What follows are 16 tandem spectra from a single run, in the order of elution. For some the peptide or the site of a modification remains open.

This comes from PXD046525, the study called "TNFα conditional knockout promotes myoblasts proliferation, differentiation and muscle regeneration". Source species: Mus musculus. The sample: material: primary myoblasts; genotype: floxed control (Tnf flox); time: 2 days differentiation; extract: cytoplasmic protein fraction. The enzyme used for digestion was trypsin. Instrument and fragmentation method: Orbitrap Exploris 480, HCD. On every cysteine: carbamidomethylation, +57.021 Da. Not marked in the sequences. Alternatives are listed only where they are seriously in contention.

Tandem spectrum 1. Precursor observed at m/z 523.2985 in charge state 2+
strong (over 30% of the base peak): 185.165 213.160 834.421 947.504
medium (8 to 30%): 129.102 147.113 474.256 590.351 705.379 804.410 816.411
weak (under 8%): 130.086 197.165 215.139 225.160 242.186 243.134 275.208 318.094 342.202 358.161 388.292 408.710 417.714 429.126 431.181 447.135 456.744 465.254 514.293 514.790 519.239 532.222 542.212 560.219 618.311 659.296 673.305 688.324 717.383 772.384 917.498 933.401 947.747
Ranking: {"KLSVVDQEK": "high"}
Peak labels: 147.113: y1, 519.239: y4, 618.311: y5, 717.383: y6, 804.410: y7, 917.498: y8, 242.186: b2, 129.102: y1-H2O, 130.086: y1-NH3, 225.160: b2-NH3, 514.293: parent-H2O^2+, 514.790: parent-NH3^2+

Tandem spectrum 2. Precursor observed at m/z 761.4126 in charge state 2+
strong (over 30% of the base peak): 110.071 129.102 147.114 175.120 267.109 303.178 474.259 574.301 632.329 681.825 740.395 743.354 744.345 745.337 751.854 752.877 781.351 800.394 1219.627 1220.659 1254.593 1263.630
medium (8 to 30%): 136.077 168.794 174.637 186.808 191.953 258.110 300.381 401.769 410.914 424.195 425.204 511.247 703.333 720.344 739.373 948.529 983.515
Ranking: {"AGLPVQRPEAAEQR": "high"}
Peak labels: 175.120: y1, 303.178: y2, 574.301: y5, 703.333: y6, 800.394: y7, 948.529: b9, 1219.627: b12, 1263.630: y11-NH3, 632.329: y11-NH3^2+

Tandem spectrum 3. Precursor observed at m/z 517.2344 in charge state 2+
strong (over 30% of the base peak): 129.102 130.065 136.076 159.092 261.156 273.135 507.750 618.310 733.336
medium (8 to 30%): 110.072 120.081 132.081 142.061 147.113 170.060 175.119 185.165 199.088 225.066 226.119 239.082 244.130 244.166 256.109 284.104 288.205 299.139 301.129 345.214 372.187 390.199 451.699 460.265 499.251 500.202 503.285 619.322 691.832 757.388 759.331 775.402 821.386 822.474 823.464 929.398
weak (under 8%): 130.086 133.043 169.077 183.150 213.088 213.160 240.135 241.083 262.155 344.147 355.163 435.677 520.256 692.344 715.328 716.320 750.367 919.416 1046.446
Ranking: {"NWDDIENK": "very high"}
Peak labels: 147.113: y1, 261.156: y2, 390.199: y3, 503.285: y4, 618.310: y5, 733.336: y6, 919.416: y7, 301.129: b2, 129.102: y1-H2O, 130.086: y1-NH3, 244.130: y2-NH3, 372.187: y3-H2O, 715.328: y6-H2O, 451.699: y7-NH3^2+, 284.104: b2-NH3, 273.135: a2, 344.147: internal-DDI, 159.092: imm. W

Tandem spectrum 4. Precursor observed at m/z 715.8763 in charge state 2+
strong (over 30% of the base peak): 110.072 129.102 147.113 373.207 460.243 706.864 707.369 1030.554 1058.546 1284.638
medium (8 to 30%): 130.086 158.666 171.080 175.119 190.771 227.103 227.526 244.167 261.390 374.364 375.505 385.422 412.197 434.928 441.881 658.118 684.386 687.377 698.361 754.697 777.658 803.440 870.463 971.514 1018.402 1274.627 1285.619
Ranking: {"RPVAPYWTSPEK": "very high"}
Peak labels: 147.113: y1, 373.207: y3, 460.243: y4, 1274.627: y11, 684.386: b6, 870.463: b7, 971.514: b8, 1058.546: b9, 1284.638: b11, 129.102: y1-H2O, 130.086: y1-NH3, 1030.554: a9, 706.864: parent-H2O^2+, 707.369: parent-NH3^2+, 227.103: internal-PE

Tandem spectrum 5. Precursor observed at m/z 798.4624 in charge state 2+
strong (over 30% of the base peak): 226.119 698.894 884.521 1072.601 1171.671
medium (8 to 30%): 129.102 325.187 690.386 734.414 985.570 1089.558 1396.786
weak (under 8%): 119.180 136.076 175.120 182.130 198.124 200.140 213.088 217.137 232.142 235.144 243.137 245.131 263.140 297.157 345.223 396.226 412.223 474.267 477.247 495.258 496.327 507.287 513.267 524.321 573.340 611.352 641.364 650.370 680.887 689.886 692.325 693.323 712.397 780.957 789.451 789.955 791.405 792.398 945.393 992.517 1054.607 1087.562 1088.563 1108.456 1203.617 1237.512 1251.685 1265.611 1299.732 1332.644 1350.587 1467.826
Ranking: {"KAPGVAAAVAEDAGLKK": "moderate", "KAPGAVAAVAEDAGLKK": "very low"}
Peak labels (first sequence): 1072.601: y11, 1299.732: y14, 650.370: y14^2+, 1396.786: y15, 698.894: y15^2+, 1467.826: y16, 734.414: y16^2+, 200.140: b2, 524.321: b6, 129.102: y1-H2O, 641.364: y14-H2O^2+, 689.886: y15-H2O^2+, 690.386: y15-NH3^2+, 182.130: b2-H2O, 507.287: b6-NH3, 325.187: b8-NH3^2+, 474.267: b11-H2O^2+, 496.327: a6, 789.451: parent-H2O^2+, 789.955: parent-NH3^2+, 226.119: internal-APG, 396.226: internal-PGVAA

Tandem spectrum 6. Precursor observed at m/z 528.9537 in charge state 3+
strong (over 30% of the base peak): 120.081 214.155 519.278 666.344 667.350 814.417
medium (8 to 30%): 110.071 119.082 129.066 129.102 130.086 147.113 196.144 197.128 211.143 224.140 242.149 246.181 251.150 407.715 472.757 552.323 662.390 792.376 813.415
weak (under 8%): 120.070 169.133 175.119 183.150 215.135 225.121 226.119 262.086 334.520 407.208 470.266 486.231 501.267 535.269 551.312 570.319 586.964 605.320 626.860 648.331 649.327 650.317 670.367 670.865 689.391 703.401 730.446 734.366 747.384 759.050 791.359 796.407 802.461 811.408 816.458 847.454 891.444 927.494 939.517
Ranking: {"TCAISIHLVEVSQK": "high"}
Peak labels: 147.113: y1, 689.391: y6, 802.461: y7, 939.517: y8, 470.266: y8^2+, 570.319: y10^2+, 626.860: y11^2+, 662.390: y12^2+, 262.086: b2, 129.102: y1-H2O, 130.086: y1-NH3, 110.071: imm. H

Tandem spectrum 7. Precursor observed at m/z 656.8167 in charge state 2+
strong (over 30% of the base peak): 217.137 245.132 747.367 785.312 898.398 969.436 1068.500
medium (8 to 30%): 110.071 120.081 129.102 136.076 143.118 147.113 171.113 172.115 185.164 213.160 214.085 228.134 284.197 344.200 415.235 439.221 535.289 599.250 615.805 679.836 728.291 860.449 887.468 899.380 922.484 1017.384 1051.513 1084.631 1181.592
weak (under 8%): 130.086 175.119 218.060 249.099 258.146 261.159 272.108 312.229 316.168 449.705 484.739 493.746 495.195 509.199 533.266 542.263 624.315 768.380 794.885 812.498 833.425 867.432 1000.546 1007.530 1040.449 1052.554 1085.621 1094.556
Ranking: {"MLVALGECYEK": "very high"}
Peak labels: 147.113: y1, 439.221: y3, 599.250: y4, 728.291: y5, 785.312: y6, 898.398: y7, 449.705: y7^2+, 969.436: y8, 1068.500: y9, 1181.592: y10, 245.132: b2, 344.200: b3, 415.235: b4, 129.102: y1-H2O, 130.086: y1-NH3, 258.146: y2-H2O, 217.137: a2, 143.118: internal-VA-CO, 171.113: internal-VA, 185.164: internal-LV-CO, 213.160: internal-LV, 284.197: internal-LVA, 136.076: imm. Y

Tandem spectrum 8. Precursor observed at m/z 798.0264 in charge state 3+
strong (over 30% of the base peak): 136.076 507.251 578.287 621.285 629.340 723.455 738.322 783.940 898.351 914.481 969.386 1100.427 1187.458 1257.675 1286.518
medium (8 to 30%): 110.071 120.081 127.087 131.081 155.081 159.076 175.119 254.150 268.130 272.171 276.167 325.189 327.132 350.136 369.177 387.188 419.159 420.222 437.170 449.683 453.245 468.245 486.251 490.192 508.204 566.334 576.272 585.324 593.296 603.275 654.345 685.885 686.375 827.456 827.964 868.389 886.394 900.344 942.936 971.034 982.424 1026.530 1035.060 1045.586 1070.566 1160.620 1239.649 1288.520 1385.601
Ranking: {"SAYDALPSTTVVSMACCASGSTR": "very high"}
Peak labels: 175.119: y1, 276.167: y2, 420.222: y4, 507.251: y5, 578.287: y6, 738.322: y7, 898.351: y8, 449.683: y8^2+, 969.386: y9, 1100.427: y10, 1187.458: y11, 1286.518: y12, 1385.601: y13, 886.394: y17^2+, 942.936: y18^2+, 159.076: b2, 437.170: b4, 508.204: b5, 621.285: b6, 419.159: b4-H2O, 490.192: b5-H2O, 603.275: b6-H2O, 131.081: a2, 593.296: a6, 350.136: internal-AYD, 387.188: internal-PSTT, 585.324: internal-PSTTVV, 136.076: imm. Y

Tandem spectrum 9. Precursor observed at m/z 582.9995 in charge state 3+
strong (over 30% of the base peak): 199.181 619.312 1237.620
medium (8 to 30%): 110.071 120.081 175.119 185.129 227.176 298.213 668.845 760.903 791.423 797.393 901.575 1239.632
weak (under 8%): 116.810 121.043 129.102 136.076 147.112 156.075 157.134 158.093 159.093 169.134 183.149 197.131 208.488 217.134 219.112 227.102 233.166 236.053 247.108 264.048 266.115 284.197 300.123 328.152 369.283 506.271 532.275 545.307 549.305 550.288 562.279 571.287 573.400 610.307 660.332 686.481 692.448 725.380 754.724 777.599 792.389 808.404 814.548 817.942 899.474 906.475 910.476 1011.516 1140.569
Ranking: {"ILALVPETIHDELQR": "very high"}
Peak labels: 175.119: y1, 545.307: y4, 660.332: y5, 797.393: y6, 910.476: y7, 1011.516: y8, 506.271: y8^2+, 1140.569: y9, 1237.620: y10, 619.312: y10^2+, 668.845: y11^2+, 725.380: y12^2+, 760.903: y13^2+, 227.176: b2, 298.213: b3, 158.093: y1-NH3, 562.279: y9-NH3^2+, 610.307: y10-H2O^2+, 199.181: a2, 157.134: internal-LA-CO, 169.134: internal-VP-CO, 185.129: internal-LA, 197.131: internal-VP, 227.102: internal-PE, 284.197: internal-ALV, 328.152: internal-PET, 110.071: imm. H

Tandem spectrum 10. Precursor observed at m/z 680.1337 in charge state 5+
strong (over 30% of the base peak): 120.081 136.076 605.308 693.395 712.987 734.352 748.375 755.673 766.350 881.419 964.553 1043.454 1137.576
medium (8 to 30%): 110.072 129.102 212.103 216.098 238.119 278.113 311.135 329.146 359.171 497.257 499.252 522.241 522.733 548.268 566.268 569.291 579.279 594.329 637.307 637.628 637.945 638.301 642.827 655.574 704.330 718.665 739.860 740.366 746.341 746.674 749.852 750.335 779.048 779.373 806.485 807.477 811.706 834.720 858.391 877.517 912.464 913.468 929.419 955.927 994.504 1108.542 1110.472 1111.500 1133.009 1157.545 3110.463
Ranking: {"KQGSATDNVCHLFAEHDPEQPASAIVNFVSK": "high"}
Peak labels: 594.329: y5, 693.395: y6, 806.485: y7, 877.517: y8, 964.553: y9, 955.927: b17^2+, 637.628: b17^3+, 712.987: b19^3+, 1133.009: b20^2+, 755.673: b20^3+, 811.706: b22^3+, 129.102: y1-H2O, 120.081: b2-H2O^2+, 1043.454: b10-H2O, 522.241: b10-H2O^2+, 522.733: b10-NH3^2+, 216.098: internal-GSA, 329.146: internal-DNV, 110.072: imm. H
Probable co-eluting peptide: NHQSVAEYNIFEGMELR [z=3] - 566.268: b5, 605.308: y5, 637.307: b6, 734.352: y6, 766.350: b7, 881.419: y7, 929.419: b8, 994.504: y8

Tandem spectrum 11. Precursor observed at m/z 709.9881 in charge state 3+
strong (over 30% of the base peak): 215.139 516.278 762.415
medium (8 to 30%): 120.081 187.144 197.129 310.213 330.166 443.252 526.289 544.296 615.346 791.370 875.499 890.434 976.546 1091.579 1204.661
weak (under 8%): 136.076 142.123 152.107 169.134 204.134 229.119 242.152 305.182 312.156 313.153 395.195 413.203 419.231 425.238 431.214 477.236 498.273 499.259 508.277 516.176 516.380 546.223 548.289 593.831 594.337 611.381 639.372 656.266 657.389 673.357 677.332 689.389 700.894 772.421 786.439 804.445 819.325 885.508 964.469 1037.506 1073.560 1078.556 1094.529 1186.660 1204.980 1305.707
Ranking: {"APDAWDYSQGFVNEEMIR": "high"}
Peak labels: 548.289: y4, 677.332: y5, 791.370: y6, 890.434: y7, 1037.506: y8, 1094.529: y9, 656.266: b6, 819.325: b7, 330.166: y5-H2O^2+, 120.081: imm. F, 136.076: imm. Y
Probable co-eluting peptide: LTLDTIFVPNTGK [z=2] - 204.134: y2, 215.139: b2, 305.182: y3, 443.252: b4, 516.278: y5, 544.296: b5, 615.346: y6, 762.415: y7, 804.445: b7, 875.499: y8, 976.546: y9, 1204.661: y11, 1305.707: y12

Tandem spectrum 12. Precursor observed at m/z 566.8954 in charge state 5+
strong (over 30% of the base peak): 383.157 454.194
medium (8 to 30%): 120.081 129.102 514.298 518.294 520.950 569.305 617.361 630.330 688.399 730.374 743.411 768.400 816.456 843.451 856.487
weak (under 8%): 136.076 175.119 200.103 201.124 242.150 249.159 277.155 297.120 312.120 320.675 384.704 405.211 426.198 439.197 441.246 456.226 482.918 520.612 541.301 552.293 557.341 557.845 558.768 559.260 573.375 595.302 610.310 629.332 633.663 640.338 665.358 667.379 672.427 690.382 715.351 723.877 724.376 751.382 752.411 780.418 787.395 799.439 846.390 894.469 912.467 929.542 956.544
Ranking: {"GEKPLFDAGQDILGAVHAVCGAAHQLR": "high"}
Peak labels: 175.119: y1, 752.411: y7, 610.310: y11^2+, 723.877: y14^2+, 482.918: y14^3+, 780.418: y15^2+, 520.612: y15^3+, 894.469: y17^2+, 787.395: b7, 640.338: b19^3+, 715.351: y14-NH3^2+, 120.081: imm. F, 520.950: y15^3+ isotope, 724.376: y14^2+ isotope

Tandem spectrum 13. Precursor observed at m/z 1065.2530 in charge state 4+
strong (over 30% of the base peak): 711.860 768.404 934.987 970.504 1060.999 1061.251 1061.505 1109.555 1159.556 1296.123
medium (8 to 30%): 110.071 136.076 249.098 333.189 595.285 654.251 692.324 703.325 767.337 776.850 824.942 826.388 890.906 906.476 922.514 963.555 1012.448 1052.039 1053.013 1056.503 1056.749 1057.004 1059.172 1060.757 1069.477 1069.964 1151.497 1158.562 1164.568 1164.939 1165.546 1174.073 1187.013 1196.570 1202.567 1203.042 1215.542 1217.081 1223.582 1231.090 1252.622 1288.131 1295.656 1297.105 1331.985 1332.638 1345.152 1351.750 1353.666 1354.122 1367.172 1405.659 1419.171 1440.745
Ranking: {"QHEEFIWLHDSFVENEDYAGYIIPPAPPRPDFDASR": "high"}
Peak labels: 333.189: y3, 595.285: y5, 711.860: y13^2+, 768.404: y14^2+, 824.942: y15^2+, 906.476: y16^2+, 934.987: y17^2+, 970.504: y18^2+, 1052.039: y19^2+, 1109.555: y20^2+, 1174.073: y21^2+, 1231.090: y22^2+, 1345.152: y24^2+, 1059.172: y28^3+, 1196.570: y31^3+, 1165.546: y21-NH3^2+, 249.098: b2-NH3, 654.251: b5-NH3, 767.337: b6-NH3, 1202.567: b9-H2O, 776.850: b12-NH3^2+, 826.388: b13-NH3^2+, 890.906: b14-NH3^2+, 1012.448: b16-NH3^2+, 1069.477: b17-H2O^2+, 1069.964: b17-NH3^2+, 1151.497: b18-NH3^2+, 1187.013: b19-NH3^2+, 1060.757: parent-H2O^4+, 1060.999: parent-NH3^4+, 110.071: imm. H, 136.076: imm. Y, 1061.251: parent-NH3^4+ isotope, 1061.505: parent-NH3^4+ 2nd isotope

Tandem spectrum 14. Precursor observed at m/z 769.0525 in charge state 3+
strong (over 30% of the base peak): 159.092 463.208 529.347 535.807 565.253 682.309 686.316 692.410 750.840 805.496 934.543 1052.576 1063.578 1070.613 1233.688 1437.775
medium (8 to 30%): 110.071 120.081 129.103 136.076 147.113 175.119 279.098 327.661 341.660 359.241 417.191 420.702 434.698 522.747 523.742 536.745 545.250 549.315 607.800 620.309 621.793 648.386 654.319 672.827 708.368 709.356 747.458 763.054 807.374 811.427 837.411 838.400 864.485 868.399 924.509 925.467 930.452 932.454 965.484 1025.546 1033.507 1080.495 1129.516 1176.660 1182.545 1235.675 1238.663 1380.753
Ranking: {"RMEQHWGFGLEELYGLALR": "high"}
Peak labels: 175.119: y1, 359.241: y3, 529.347: y5, 692.410: y6, 805.496: y7, 934.543: y8, 1063.578: y9, 1176.660: y10, 1233.688: y11, 1380.753: y12, 1437.775: y13, 417.191: b3, 545.250: b4, 682.309: b5, 341.660: b5^2+, 868.399: b6, 434.698: b6^2+, 463.208: b7^2+, 536.745: b8^2+, 565.253: b9^2+, 621.793: b10^2+, 686.316: b11^2+, 750.840: b12^2+, 807.374: b13^2+, 654.319: a5, 763.054: parent-H2O^3+, 110.071: imm. H, 120.081: imm. F, 136.076: imm. Y, 159.092: imm. W

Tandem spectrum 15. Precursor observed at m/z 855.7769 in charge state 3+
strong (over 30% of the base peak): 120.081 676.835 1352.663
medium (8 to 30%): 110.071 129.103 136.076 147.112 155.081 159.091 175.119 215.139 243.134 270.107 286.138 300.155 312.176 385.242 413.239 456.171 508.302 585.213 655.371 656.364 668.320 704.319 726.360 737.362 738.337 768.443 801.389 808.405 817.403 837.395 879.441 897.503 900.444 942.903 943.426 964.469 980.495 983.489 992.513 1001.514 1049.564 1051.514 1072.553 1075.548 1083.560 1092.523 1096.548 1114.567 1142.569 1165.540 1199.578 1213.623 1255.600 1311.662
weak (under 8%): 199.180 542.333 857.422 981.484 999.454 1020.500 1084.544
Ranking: {"IEGLLCDVTLVPGDGEEIFPVHR": "very high"}
Peak labels: 175.119: y1, 312.176: y2, 508.302: y4, 655.371: y5, 768.443: y6, 897.503: y7, 1083.560: y9, 1255.600: y11, 1352.663: y12, 676.835: y12^2+, 726.360: y13^2+, 1020.500: y18^2+, 243.134: b2, 300.155: b3, 413.239: b4, 801.389: b7, 900.444: b8, 1001.514: b9, 1114.567: b10, 668.320: y12-NH3^2+, 983.489: b9-H2O, 215.139: a2, 385.242: a4, 155.081: internal-PG, 270.107: internal-PGD, 456.171: internal-PGDGE, 585.213: internal-PGDGEE, 110.071: imm. H, 120.081: imm. F

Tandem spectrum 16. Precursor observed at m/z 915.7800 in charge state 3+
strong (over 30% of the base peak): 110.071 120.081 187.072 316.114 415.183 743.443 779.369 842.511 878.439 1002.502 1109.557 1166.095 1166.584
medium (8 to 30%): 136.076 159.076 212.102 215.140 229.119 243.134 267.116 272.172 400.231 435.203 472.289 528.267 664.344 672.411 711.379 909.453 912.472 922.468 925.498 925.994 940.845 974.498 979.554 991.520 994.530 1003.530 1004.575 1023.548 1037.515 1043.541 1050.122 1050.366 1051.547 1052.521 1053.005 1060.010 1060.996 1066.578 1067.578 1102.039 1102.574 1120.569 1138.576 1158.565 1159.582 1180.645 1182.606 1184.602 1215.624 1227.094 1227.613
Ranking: {"DAEVIVDWRPLDDALDSSSILCAGK": "high"}
Peak labels: 435.203: y4, 922.468: y9, 909.453: y17^2+, 1002.502: y18^2+, 1060.010: y19^2+, 1166.095: y21^2+, 1215.624: y22^2+, 187.072: b2, 316.114: b3, 415.183: b4, 528.267: b5, 1227.094: b22-H2O^2+, 159.076: a2